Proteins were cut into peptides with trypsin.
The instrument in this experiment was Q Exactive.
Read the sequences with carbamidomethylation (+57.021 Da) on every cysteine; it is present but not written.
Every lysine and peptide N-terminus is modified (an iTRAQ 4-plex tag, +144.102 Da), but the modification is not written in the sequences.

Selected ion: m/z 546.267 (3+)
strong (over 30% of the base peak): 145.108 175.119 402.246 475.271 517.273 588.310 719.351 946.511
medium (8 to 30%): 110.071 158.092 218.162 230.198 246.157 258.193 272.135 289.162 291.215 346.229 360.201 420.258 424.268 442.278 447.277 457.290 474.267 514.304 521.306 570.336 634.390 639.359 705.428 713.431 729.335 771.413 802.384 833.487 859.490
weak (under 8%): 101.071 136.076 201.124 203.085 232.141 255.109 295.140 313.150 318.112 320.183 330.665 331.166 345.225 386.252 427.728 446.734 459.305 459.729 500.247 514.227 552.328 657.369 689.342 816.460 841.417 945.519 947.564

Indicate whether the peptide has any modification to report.
Yes. Modification(s): oxidation on M7.

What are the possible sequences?
1. LPSQSNM(ox)MADINR, 0.99

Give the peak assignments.
Imm-Q = 101.071, intact tag = 145.108, y1-NH3 = 158.092, y1 = 175.119, MA internal = 203.085, a1 = 230.198, b1 = 258.193, y2-NH3 = 272.135, y2 = 289.162, PSQ-H2O internal = 295.140, PSQ internal = 313.150, MAD internal = 318.112, y3 = 402.246, b3-H2O = 424.268, b3 = 442.278, y4-NH3 = 500.247, PSQSN internal = 514.227, y4 = 517.273, b4-H2O = 552.328, b4 = 570.336, y5 = 588.310, b5-H2O = 639.359, b5 = 657.369, y6 = 719.351, b6 = 771.413, y7-CH4SO = 802.384

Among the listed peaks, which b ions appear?
b1, b3, b4, b5 and b6.

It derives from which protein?
Flavin-containing monooxygenase (Gm4846, B2RWH8), residues 398 to 410.

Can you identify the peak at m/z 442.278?
m/z 442.278, ion b3, the first 3 residues (LPS), charge 1+.